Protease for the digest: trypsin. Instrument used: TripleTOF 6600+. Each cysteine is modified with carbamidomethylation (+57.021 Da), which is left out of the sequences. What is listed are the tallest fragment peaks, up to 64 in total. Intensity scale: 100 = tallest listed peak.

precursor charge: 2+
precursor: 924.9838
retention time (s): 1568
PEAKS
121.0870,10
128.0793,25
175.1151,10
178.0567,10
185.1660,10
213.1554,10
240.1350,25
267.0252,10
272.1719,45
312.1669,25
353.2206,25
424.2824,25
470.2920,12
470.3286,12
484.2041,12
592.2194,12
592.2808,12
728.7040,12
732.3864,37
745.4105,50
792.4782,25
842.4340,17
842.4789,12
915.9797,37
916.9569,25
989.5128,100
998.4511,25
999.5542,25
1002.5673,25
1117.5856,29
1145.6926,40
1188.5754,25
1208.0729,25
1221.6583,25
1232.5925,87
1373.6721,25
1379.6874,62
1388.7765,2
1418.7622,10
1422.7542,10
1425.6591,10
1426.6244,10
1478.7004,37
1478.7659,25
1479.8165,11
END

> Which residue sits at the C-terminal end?
The residue is arginine (R).

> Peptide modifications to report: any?
No reportable modification.

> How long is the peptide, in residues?
Residues: 15.

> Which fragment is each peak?
272.1719 (y2 +PR), 745.4105 (y6), 989.5128 (y8 +PF), 1117.5856 (y9 +Q), 1232.5925 (y10 +D), 1379.6874 (y11 +F), 1478.7659 (y12 +V), 470.2920 (b4), 732.3864 (b6 +FD), 240.1350 (b2-H2O), 353.2206 (b3-H2O), 842.4340 (b7-H2O), 915.9797 (precursor-H2O^2)

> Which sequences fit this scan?
EKLVFDQPFPNYVPR (prob. 0.99)

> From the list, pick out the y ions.
y2, y6, y8, y9, y10, y11 and y12.

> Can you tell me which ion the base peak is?
Ion: y8. m/z: 989.5128. Corresponds to the last 8 residues (PFPNYVPR), charge 1+.

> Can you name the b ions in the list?
b4 and b6.